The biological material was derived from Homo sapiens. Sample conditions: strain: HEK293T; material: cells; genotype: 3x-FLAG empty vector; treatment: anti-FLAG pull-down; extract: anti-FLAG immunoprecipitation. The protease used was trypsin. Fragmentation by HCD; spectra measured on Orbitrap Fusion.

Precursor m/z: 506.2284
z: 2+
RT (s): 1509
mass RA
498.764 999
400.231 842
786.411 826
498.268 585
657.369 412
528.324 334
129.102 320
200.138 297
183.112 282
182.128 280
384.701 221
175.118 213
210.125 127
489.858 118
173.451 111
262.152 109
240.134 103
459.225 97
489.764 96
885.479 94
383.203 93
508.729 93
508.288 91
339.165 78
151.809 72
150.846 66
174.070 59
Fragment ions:
y1: 175.118
y3: 400.231
y4: 528.324
y3-NH3: 383.203
Peptide call: C[Carbamidomethyl]YC[Carbamidomethyl]KPQR [85%]
Molecular formula: C41H66N14O12S2; Calculated mass: 1010.4426 Da; Precursor mass error: -0.4 ppm; Explained intensity: 21%; Protein's organism: Homo sapiens; Order not fixed by the main ion series: C1-C3, P5-Q6